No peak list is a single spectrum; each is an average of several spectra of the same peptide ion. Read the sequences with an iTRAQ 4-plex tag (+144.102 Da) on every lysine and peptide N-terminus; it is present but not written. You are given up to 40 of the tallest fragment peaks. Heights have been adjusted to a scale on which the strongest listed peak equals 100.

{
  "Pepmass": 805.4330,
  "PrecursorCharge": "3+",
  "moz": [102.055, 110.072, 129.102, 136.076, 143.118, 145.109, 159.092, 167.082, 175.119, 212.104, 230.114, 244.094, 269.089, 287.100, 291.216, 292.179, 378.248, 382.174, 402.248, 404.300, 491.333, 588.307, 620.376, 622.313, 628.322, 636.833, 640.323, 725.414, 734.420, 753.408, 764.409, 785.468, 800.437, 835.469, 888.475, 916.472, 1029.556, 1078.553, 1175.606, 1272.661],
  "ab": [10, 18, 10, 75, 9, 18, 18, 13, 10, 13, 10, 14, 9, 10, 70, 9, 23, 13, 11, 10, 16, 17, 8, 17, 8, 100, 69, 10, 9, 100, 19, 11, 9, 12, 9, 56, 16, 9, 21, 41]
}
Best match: FFSNIYILPPNETNELSK
Chance of being right: 99%
Molecular formula: C107[13C]6H172N24[15N]2O32
Theoretical neutral mass: 2413.2773 Da
Bond coverage: 14 of 17
Matched peaks: y1 = 291.216, y2 = 378.248, y3 = 491.333, y4 = 620.376, y5 = 734.420, y6 = 835.469, y8 = 1078.553, y9 = 1175.606, y9++ = 588.307, y10 = 1272.661, y10++ = 636.833, b1 = 292.179, b4 = 640.323, b5 = 753.408, b6 = 916.472, b7 = 1029.556, y10-NH3++ = 628.322, b4-H2O = 622.313, a5 = 725.414, a6 = 888.475, int. PN = 212.104, int. NE = 244.094, imm(E) = 102.055, imm(Y) = 136.076, cleaved tag = 145.109

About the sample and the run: This sample is of Plasmodium falciparum origin. Fragmentation: HCD.